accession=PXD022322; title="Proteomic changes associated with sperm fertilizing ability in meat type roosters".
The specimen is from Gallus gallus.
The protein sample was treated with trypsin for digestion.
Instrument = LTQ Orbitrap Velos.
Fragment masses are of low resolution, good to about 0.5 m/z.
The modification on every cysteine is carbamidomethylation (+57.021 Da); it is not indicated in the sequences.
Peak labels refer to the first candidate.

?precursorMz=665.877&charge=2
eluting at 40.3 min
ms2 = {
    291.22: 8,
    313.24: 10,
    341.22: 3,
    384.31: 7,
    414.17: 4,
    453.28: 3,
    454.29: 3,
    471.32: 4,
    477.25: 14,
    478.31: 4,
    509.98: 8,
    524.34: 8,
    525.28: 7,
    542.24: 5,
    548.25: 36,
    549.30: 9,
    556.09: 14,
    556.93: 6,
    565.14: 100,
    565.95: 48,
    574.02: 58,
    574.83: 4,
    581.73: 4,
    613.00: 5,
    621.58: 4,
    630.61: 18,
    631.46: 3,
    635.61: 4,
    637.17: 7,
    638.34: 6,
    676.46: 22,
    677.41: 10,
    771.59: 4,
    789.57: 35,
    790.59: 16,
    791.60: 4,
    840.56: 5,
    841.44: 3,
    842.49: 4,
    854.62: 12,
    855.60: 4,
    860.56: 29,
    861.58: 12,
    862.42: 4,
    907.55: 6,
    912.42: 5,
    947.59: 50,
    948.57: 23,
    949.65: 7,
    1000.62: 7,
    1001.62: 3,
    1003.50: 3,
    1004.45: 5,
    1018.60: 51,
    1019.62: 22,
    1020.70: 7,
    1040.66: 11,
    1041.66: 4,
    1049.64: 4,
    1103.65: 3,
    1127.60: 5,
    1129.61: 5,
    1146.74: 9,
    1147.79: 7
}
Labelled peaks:
* 291.22 = y3
* 477.25 = y4
* 548.25 = y5
* 676.46 = y6
* 789.57 = y7
* 860.56 = y8
* 947.59 = y9
* 1018.60 = y10
* 509.98 = y10^2
* 1146.74 = y11
* 574.02 = y11^2
* 630.61 = y12^2
* 313.24 = b3
* 384.31 = b4
* 471.32 = b5
* 542.24 = b6
* 854.62 = b9
* 1040.66 = b10
* 1127.60 = b11
* 771.59 = y7-H2O
* 842.49 = y8-H2O
* 1000.62 = y10-H2O
* 1129.61 = y11-NH3
* 453.28 = b5-H2O
* 454.29 = b5-NH3
* 524.34 = b6-H2O
* 478.31 = y4+i
* 549.30 = y5+i
* 677.41 = y6+i
* 790.59 = y7+i
* 855.60 = b9+i
* 861.58 = y8+i
* 948.57 = y9+i
* 1019.62 = y10+i
* 1041.66 = b10+i
* 1147.79 = y11+i
Interpretation: ALQASALKAWSGK, 99%
Modifications: none | Elemental formula: C60H99N17O17 | Monoisotopic mass: 1329.7405 Da | Intensity explained: 66% | Backbone bonds with an ion: 11 of 12 | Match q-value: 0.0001 | Protein match: Fructose-bisphosphate aldolase (ALDOA, A0A8V0X4F7)